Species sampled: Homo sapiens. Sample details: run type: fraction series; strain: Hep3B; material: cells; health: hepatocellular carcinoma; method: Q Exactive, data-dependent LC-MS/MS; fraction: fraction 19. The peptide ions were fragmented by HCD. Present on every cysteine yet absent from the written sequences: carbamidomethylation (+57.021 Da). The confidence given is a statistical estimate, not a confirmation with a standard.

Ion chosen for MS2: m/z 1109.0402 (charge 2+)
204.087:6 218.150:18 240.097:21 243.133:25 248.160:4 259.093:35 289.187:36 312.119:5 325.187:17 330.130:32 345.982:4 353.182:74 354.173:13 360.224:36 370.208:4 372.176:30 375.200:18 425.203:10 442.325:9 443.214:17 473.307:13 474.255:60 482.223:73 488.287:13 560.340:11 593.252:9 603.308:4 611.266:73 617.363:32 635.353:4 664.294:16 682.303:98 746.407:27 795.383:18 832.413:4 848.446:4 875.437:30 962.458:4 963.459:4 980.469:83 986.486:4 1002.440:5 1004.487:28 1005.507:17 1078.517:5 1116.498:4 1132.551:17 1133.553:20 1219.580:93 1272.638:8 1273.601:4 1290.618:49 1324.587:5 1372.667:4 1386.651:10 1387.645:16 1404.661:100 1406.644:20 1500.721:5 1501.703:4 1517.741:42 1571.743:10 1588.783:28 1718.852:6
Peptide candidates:
#1 QQLEEALNASQEEEGSLAAAK picked at isotope +1	0.90
Theoretical neutral mass: 2215.0604 Da
Intensity explained: 82%
Organism: Homo sapiens
Measured neutral mass: 2216.066 Da (M+1 peak)
Identified fragments: 218.150 y2, 240.097 b2-NH3, 243.133 internal LE, 259.093 internal EE, 289.187 y3, 312.119 internal EEA-H2O, 330.130 internal EEA, 353.182 b3-NH3, 360.224 y4, 370.208 b3, 372.176 internal LEE, 443.214 internal LEEA, 473.307 y5, 482.223 b4-NH3, 560.340 y6, 611.266 b5-NH3, 617.363 y7, 682.303 b6-NH3, 746.407 y8, 795.383 b7-NH3, 875.437 y9, 980.469 y19 2+, 986.486 y10-H2O, 1004.487 y10, 1132.551 y11, 1133.553 y11 isotope, 1219.580 y12, 1273.601 y13-NH3, 1290.618 y13, 1324.587 b12-NH3, 1386.651 y14-H2O, 1387.645 y14-NH3, 1404.661 y14, 1500.721 y15-NH3, 1517.741 y15, 1571.743 y16-NH3, 1588.783 y16